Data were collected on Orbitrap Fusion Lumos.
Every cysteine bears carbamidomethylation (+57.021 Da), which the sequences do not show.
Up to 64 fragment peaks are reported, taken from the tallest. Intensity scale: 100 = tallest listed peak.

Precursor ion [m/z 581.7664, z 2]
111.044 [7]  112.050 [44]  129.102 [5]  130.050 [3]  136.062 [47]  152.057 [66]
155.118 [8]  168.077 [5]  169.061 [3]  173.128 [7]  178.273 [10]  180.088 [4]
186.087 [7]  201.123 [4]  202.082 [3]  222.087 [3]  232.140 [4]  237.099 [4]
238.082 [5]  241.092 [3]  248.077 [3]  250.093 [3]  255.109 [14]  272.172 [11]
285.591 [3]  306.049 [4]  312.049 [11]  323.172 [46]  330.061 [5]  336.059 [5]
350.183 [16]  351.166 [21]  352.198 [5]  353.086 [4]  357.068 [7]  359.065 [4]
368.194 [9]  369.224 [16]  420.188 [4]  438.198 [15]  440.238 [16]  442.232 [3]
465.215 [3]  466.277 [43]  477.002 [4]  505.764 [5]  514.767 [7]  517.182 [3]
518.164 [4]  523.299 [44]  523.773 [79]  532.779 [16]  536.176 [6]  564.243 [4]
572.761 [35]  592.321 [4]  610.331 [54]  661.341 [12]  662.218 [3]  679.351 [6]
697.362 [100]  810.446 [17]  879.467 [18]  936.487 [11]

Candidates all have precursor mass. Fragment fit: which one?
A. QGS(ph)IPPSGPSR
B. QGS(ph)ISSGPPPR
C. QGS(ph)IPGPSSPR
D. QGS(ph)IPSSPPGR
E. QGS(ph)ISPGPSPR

Answer: B, QGS(ph)ISSGPPPR.

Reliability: 99%
Peak annotations:
- y2, 272.172
- y3, 369.224
- y4, 466.277
- y5, 523.299
- y6, 610.331
- y7, 697.362
- y8, 810.446
- b2, 186.087
- b3, 353.086
- y3-NH3, 352.198
- y6-H2O, 592.321
- y7-H2O, 679.351
- y9-H3PO4, 879.467
- y9-H3PO4++, 440.238
- y10-H3PO4, 936.487
- b2-H2O, 168.077
- b2-NH3, 169.061
- b3-H3PO4, 255.109
- b3-NH3, 336.059
- b4-H3PO4, 368.194
- b5-NH3, 536.176
- p-H3PO4++, 532.779
- p-H2O++, 572.761
- int. IS-CO, 173.128
- int. IS, 201.123